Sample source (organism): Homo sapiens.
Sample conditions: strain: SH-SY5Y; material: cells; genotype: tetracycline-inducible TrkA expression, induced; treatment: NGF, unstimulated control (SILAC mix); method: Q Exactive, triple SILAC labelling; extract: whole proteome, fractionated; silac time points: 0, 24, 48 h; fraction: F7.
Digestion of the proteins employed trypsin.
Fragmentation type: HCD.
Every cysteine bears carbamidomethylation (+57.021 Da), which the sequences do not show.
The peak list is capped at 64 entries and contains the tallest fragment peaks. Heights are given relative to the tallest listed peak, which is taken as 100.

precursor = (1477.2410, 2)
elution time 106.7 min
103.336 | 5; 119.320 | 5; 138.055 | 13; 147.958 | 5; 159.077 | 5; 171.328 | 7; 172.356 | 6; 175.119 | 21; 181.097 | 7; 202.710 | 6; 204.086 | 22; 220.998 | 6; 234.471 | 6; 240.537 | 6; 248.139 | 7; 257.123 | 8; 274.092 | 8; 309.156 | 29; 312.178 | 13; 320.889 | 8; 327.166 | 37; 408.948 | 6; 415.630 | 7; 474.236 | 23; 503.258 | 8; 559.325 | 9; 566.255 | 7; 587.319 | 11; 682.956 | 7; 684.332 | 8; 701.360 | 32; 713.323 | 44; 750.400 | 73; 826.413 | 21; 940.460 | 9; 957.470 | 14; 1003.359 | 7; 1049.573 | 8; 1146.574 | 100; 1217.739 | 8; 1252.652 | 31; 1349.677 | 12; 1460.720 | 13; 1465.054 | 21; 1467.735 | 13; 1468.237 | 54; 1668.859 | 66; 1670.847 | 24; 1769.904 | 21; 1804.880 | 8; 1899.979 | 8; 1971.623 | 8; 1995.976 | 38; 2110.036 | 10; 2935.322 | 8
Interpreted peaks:
mz,ion
175.119,y1 +R
312.178,y2 +H
750.400,y6
1252.652,y11
1668.859,y15
1769.904,y16 +T
2110.036,y19 +NPE
257.123,b2 +QQ
957.470,b8
566.255,b5-NH3
713.323,b6-NH3
826.413,b7-NH3
940.460,b8-NH3
1467.735,precursor-H2O^2
1468.237,precursor-NH3^2
309.156,internal QPT-H2O
327.166,internal QPT
474.236,internal PTQF
503.258,internal QFIN
587.319,internal PTQFI
701.360,internal PTQFIN
Matches: {"QQPTQFINPETPGYVGFANLPNQVHR as its M+1 isotope": "90%"}
Molecular formula: C133H198N38O39
Calculated mass: 2951.4678 Da
Protein match: Septin-2 (SEPTIN2, Q15019)
Residues: 4-29
Taxon: Homo sapiens
Order taken from the database: P3-I7, P9-E10, P12-V15, G16-L20, P21-V24